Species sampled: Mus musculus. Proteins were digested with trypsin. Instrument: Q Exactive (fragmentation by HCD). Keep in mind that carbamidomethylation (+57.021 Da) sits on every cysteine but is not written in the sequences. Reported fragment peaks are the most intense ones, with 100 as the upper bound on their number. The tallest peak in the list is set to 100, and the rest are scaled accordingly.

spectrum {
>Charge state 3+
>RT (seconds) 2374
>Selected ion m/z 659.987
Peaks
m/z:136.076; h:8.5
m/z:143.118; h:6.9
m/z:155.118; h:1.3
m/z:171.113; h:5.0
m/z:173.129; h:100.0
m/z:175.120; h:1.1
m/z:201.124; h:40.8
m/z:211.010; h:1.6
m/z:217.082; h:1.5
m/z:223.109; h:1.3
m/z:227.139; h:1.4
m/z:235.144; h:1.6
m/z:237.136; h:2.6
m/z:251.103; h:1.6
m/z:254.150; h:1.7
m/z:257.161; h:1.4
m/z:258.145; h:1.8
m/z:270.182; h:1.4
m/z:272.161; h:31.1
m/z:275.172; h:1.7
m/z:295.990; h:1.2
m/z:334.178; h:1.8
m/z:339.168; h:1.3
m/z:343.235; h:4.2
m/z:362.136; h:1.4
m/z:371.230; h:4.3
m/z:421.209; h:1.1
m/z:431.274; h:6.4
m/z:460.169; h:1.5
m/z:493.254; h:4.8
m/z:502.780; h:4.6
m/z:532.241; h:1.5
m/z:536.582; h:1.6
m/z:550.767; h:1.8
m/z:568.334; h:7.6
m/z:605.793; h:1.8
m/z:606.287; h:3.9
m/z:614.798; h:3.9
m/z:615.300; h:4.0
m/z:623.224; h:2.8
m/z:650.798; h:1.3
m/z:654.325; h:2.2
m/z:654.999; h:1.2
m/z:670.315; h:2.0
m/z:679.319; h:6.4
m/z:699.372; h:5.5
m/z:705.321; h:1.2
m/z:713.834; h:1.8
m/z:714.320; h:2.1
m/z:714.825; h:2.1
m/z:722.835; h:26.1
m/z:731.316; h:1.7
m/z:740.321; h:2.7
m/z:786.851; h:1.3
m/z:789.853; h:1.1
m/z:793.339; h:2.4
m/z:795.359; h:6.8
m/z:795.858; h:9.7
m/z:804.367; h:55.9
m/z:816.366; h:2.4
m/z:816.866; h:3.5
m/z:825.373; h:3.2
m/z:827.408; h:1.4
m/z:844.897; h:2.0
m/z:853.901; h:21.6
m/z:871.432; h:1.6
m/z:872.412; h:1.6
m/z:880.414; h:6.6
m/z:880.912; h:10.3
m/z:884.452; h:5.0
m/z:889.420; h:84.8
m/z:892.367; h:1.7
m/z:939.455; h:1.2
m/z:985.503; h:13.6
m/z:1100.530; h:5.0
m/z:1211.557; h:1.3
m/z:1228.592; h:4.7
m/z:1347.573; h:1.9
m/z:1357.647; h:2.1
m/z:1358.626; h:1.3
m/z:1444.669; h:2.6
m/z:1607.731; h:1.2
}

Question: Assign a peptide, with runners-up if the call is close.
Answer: TVAVYSEQDTGQMHRQK
Conf.: secure, 99%
Other possibilities: none

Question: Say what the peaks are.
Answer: [(173.129, "a2"), (889.420, "y15++"), (804.367, "y13++"), (201.124, "b2"), (272.161, "b3"), (722.835, "y12++"), (853.901, "y14++"), (985.503, "y8"), (880.912, "y15-NH3++"), (795.858, "y13-NH3++"), (136.076, "Y immonium"), (568.334, "y4"), (143.118, "internal VA-CO"), (795.359, "y13-H2O++"), (880.414, "y15-H2O++"), (431.274, "y3"), (679.319, "y11++"), (699.372, "y5"), (1100.530, "y9"), (884.452, "y7"), (171.113, "internal VA"), (493.254, "y8++"), (1228.592, "y10"), (371.230, "b4"), (343.235, "a4"), (615.300, "y10++ isotope"), (614.798, "y10++"), (606.287, "y10-NH3++"), (1444.669, "y12"), (714.825, "y12-NH3++ isotope"), (714.320, "y12-NH3++"), (670.315, "y11-H2O++"), (844.897, "y14-H2O++"), (605.793, "y10-H2O++"), (334.178, "internal AVY"), (550.767, "y9++"), (258.145, "y2-NH3"), (713.834, "y12-H2O++"), (254.150, "b3-H2O"), (275.172, "y2"), (251.103, "internal YS"), (217.082, "internal SE"), (460.169, "internal SEQD"), (270.182, "internal VAV"), (257.161, "y2-H2O"), (223.109, "internal YS-CO"), (1211.557, "y10-NH3"), (1607.731, "y13"), (421.209, "internal AVYS")]